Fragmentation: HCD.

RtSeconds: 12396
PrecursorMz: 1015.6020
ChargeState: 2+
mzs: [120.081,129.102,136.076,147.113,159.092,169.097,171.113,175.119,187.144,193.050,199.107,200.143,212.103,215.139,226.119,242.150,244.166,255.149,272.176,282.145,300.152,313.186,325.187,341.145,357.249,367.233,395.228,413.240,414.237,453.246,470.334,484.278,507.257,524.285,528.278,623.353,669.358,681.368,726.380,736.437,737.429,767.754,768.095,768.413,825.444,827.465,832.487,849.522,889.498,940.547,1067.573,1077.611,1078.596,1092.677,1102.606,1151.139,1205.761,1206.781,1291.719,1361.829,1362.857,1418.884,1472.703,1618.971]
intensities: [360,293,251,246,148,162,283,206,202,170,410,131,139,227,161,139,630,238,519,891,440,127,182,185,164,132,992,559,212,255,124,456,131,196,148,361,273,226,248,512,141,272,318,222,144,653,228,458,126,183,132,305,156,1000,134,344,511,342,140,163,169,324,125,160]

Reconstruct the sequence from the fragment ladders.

The uncharged mass of the precursor at m/z 1015.6020 (2+) is 2029.189 Da.

y-ion series, C-terminus onward, starting at 19.018 (water plus a proton):
y1 147.113: +128.095 = K
y2 244.166: +97.053 = P
y3 357.249: +113.083 = L/I
y4 470.334: +113.085 = L/I
y? 1092.677: +622.343 = residues not identified by this step
y? 1205.761: +113.084 = L/I
y? 1418.884: +213.123 = a gap, perhaps G + R, or N + V
From the last y ion to the whole peptide (MH+): 611.31 = residues not identified by this step

The b ions, taken from the N-terminus, build up from a proton (1.007):
b2 199.107: +198.100 = a gap, perhaps P + T
b3 300.152: +101.045 = T
b4 413.240: +113.088 = L/I
b5 484.278: +71.038 = A
b7 669.358: +185.080 = a gap, perhaps A + N, or G + Q
b8 726.380: +57.022 = G
b9 825.444: +99.064 = V

From b 484.278, y 1418.884 and the neutral mass: 128.04 = Q
From b 669.358, y 1418.884 and the neutral mass: 57.04 = G

Result: {198.100}TLAQGGVL{622.343}LLPK, incomplete where a mass is shown. Read L as L or I.

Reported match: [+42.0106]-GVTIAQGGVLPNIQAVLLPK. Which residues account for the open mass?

- [+42.0106]-GV: calculated 198.100, observed 198.100
- PNIQAV: calculated 622.344, observed 622.343
The peptide's calculated mass is 2029.194 Da.

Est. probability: 99%
Labelled peaks:
* 129.102 = y1-18
* 147.113 = y1
* 171.113 = a2
* 187.144 = int TI-28
* 199.107 = b2
* 212.103 = int PN
* 215.139 = int TI
* 242.150 = int IQ
* 244.166 = y2
* 282.145 = b3-18
* 300.152 = b3
* 313.186 = int IAQ
* 325.187 = int LPN
* 357.249 = y3
* 367.233 = int GVLP
* 395.228 = b4-18
* 413.240 = b4
* 414.237 = int TIAQ
* 453.246 = int PNIQ
* 470.334 = y4
* 484.278 = b5
* 524.285 = int PNIQA
* 623.353 = int PNIQAV
* 669.358 = b7
* 726.380 = b8
* 825.444 = b9
* 1092.677 = y10
* 1205.761 = y11
* 1418.884 = y14